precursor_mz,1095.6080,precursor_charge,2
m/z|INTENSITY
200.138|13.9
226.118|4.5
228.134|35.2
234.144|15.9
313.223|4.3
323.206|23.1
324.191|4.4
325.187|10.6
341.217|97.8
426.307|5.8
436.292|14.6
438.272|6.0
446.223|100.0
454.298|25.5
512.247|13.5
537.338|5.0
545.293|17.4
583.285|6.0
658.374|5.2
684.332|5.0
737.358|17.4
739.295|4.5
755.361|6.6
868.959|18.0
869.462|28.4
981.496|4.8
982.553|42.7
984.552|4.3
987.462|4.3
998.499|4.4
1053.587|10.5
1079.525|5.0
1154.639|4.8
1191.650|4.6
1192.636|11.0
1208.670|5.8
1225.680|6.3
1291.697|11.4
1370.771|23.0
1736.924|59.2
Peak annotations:
  446.223 y4+
  341.217 b3+
  1736.924 y17+
  982.553 y9+
  228.134 b2+
  869.462 y17++ isotope
  454.298 b4+
  323.206 b3-H2O+
  868.959 y17++
  545.293 y5+
  234.144 y2+
  436.292 b4-H2O+
  200.138 a2+
  512.247 int. PASQQ
  325.187 int. PQV
  1053.587 y10+
  1225.680 y12+
  583.285 int. PASQQA
  438.272 int. PQVI
  426.307 a4+
  1208.670 b12+
  658.374 y6+
  537.338 int. PQVIV
  1154.639 y11+
  226.118 int. PQ
  324.191 b3-NH3+
  313.223 a3+
Sequences that fit:
  QVLIPASQQATAPQVIVPDSK (99%)
Mods: none
Elemental formula: C97H164N26O31
Precursor error: -1.9 ppm
Cleavages seen: 11 of 20
Protein: Transcription initiation factor IIA subunit 1 (GTF2A1, P52655)
Measured neutral mass: 2189.201 Da

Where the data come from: Sample origin: Homo sapiens. Sample details: strain: K562; treatment: none (nuclear proteome); extract: nuclear extract, FASP digest; method: label-free, UPS2 spike-in. Fragmentation mode: HCD.